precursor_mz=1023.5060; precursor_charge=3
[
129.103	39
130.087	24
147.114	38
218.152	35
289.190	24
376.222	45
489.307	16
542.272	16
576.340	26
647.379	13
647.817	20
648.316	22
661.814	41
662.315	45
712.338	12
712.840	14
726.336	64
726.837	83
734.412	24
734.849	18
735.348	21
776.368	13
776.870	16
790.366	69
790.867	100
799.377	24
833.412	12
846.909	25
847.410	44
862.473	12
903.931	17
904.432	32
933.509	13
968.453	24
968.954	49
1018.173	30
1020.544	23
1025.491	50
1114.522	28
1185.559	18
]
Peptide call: [+57.0215]-RQAEQELSDAHEQLNELSAQSASLSAAK (prob. 0.55); else RQAE[+57.0215]QELSDAHEQLNELSAQSASLSAAK (prob. 0.05)
Observed mass: 3067.496 Da
Peak labels (first sequence): 147.114 (y1), 218.152 (y2), 289.190 (y3), 376.222 (y4), 489.307 (y5), 576.340 (y6), 647.379 (y7), 734.412 (y8), 862.473 (y9), 933.509 (y10), 1020.544 (y11), 542.272 (b4), 799.377 (b6), 1114.522 (b9), 1185.559 (b10), 661.814 (b11^2), 726.336 (b12^2), 790.366 (b13^2), 846.909 (b14^2), 903.931 (b15^2), 968.453 (b16^2), 129.103 (y1-H2O), 130.087 (y1-NH3), 662.315 (b11^2 M+1), 726.837 (b12^2 M+1), 790.867 (b13^2 M+1), 847.410 (b14^2 M+1), 904.432 (b15^2 M+1), 968.954 (b16^2 M+1)

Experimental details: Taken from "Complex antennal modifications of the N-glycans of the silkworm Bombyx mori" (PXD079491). Taxon: Bombyx mori. Sample details: extract: HILIC glycopeptide enrichment, trypsin in-solution digest. Protein cleavage by trypsin. Precursors were fragmented using HCD; instrument: Q Exactive HF.